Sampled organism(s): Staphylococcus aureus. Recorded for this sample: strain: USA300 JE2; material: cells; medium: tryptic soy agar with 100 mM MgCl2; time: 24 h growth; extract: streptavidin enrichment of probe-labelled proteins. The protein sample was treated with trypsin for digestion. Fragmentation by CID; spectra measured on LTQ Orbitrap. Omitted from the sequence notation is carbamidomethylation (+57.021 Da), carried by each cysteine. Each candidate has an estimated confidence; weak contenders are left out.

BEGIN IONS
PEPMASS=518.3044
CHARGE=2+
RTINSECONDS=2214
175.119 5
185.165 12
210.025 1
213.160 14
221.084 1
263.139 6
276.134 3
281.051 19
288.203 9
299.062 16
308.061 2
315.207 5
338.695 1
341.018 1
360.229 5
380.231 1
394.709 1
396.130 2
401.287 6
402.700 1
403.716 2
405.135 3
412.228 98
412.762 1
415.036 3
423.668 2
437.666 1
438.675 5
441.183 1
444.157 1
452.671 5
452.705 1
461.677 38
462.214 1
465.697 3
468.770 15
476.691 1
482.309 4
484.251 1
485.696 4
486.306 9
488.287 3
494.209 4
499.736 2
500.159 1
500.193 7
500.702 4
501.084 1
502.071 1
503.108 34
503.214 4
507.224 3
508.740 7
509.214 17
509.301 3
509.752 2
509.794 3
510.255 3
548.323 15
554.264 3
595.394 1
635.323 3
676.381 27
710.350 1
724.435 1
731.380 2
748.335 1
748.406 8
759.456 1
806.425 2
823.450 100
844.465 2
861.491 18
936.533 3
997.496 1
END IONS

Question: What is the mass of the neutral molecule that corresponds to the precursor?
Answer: Neutral mass: 1034.594 Da; formula: (m/z − 1.00728) × 2.

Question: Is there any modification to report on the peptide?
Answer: Yes, the peptide is modified: oxidation on M5.

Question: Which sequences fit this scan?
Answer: VLFQM(+15.99)LLR
Match confidence: 0.99

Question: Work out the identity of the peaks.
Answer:
ion	m/z
y1	175.119
y2	288.203
y3	401.287
y4	548.323
y5	676.381
y5 2+	338.695
y6	823.450
y6 2+	412.228
y7	936.533
y7 2+	468.770
b2	213.160
b3	360.229
b4	488.287
b5	635.323
b6	748.406
b7	861.491
y6-CH4SO	759.456
y6-NH3	806.425
y6-CH4SO 2+	380.231
y6-NH3 2+	403.716
b6-NH3	731.380
b7-NH3	844.465
a2	185.165
parent-CH4SO 2+	486.306
parent-H2O 2+	509.301
parent-NH3 2+	509.794
internal FQ	276.134

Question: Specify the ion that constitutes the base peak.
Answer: It is y6 at m/z 823.450: the last 6 residues (FQMLLR), charge 1+.

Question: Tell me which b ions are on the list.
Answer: b2, b3, b4, b5, b6 and b7.

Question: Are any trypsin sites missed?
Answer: No missed cleavages.

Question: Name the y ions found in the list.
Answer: y1, y2, y3, y4, y5, y6 and y7.